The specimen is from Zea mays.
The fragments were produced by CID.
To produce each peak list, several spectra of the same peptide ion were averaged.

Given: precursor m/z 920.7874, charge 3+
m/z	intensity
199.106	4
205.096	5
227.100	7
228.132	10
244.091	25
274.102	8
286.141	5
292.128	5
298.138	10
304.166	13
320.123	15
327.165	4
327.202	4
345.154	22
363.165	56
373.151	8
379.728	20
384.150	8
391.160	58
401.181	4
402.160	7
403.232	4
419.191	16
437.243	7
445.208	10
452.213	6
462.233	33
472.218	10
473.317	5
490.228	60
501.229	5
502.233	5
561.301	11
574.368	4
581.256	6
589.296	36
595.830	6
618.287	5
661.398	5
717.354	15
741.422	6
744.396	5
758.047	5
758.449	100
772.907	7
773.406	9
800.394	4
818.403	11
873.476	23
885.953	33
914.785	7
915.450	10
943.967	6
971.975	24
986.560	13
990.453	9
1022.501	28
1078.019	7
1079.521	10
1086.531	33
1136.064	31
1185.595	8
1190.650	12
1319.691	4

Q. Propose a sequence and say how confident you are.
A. ADGFVVQTGDPEGPAEGFIDPSTGKIR (prob. 0.99)

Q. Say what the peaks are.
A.
473.317,y4
574.368,y5
661.398,y6
758.449,y7
379.728,y7++
873.476,y8
437.243,y8++
986.560,y9
1190.650,y11
595.830,y11++
1319.691,y12
744.396,y14++
772.907,y15++
885.953,y17++
971.975,y19++
1022.501,y20++
1086.531,y21++
1136.064,y22++
1185.595,y23++
244.091,b3
391.160,b4
490.228,b5
589.296,b6
717.354,b7
818.403,b8
990.453,b10
741.422,y7-NH3
1078.019,y21-NH3++
373.151,b4-H2O
472.218,b5-H2O
800.394,b8-H2O
363.165,a4
462.233,a5
561.301,a6
914.785,precursor-H2O+++
199.106,internal-PE-CO
205.096,internal-GF
227.100,internal-PE
228.132,internal-VQ
274.102,internal-TGD
286.141,internal-PST
298.138,internal-PAE
304.166,internal-GFV
320.123,internal-DGF
327.202,internal-VVQ
402.160,internal-QTGD
403.232,internal-GFVV
419.191,internal-DGFV
452.213,internal-PEGPA
502.233,internal-PAEGF
581.256,internal-PEGPAE
773.406,y15++ isotope

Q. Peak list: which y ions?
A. y4, y5, y6, y7, y8, y9, y11, y12, y14, y15, y17, y19, y20, y21, y22 and y23.

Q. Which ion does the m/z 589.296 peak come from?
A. Ion b6 is the peak at m/z 589.296: the first 6 residues (ADGFVV), charge 1+.